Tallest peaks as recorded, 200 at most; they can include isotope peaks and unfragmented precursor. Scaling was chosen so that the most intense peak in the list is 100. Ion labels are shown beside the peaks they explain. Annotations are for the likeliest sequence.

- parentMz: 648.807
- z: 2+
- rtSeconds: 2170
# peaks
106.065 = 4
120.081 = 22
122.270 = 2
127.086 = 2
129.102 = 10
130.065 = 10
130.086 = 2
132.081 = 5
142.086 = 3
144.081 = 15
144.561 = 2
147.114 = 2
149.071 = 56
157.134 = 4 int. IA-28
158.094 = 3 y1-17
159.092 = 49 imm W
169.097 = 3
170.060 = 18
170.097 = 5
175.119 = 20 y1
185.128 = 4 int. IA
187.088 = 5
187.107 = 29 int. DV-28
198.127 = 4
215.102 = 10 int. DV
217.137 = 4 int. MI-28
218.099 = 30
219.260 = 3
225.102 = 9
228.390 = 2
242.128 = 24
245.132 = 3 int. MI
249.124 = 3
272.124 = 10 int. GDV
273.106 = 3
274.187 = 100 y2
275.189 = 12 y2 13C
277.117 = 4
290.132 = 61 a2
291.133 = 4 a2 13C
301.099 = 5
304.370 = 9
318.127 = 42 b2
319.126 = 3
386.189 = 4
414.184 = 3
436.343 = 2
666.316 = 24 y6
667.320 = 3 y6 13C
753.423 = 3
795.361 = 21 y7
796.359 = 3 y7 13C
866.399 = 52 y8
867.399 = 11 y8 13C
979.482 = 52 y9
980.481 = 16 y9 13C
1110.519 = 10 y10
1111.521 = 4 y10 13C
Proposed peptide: WMIAEGYGDVR (prob. 99%)
Modifications: none
Molecular formula: C58H85N15O17S
Calculated mass: 1295.5969 Da
Cleavages seen: 7 of 10
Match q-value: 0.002
Protein: Aconitase/3-isopropylmalate dehydratase large subunit alpha/beta/alpha domain-containing protein (PCOR1329_LOCUS37197, A0ABN9TAE3)
Precursor neutral mass: 1295.599 Da

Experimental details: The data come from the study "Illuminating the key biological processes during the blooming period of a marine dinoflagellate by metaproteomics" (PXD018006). The material is from Prorocentrum donghaiense. Conditions of this sample: material: cells (field phytoplankton); setting: coastal sea, dinoflagellate bloom area; extract: tryptic peptides, high-pH reversed-phase fraction. Peptides were produced with trypsin as the protease. Acquisition details: instrument Q Exactive HF, fragmentation HCD.